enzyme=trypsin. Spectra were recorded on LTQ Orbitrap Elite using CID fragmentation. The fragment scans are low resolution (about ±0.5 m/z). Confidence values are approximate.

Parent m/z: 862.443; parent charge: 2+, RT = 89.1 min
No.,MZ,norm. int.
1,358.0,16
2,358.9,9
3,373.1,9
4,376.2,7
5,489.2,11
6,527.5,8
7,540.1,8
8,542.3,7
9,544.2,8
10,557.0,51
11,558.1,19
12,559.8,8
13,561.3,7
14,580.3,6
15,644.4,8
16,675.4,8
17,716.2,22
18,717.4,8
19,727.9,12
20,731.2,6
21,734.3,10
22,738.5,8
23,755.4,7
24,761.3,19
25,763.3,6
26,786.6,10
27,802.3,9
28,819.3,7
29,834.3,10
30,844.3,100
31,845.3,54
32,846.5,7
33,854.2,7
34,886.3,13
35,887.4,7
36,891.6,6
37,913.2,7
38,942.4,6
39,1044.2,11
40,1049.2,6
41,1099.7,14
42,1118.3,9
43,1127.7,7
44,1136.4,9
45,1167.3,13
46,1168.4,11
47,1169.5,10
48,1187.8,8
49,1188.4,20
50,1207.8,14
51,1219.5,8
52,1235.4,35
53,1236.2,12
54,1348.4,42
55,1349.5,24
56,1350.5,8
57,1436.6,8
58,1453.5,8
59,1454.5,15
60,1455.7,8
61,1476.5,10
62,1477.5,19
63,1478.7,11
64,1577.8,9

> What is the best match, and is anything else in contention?
1) RMPGDLSEYSVIQTK (99%)

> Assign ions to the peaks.
m/z 358.0: y3-H2O
m/z 376.2: y3
m/z 489.2: y4
m/z 527.5: y9++
m/z 540.1: b5-NH3
m/z 557.0: b5
m/z 558.1: b5 13C
m/z 886.3: b8
m/z 887.4: b8 13C
m/z 1049.2: b9
m/z 1118.3: b10-H2O
m/z 1136.4: b10
m/z 1235.4: b11
m/z 1236.2: b11 13C
m/z 1348.4: b12
m/z 1349.5: b12 13C
m/z 1436.6: y13
m/z 1476.5: b13

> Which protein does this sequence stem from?
UTP--glucose-1-phosphate uridylyltransferase (galF, P0AAB7), residues 166 to 180.

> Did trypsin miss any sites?
1, after R1.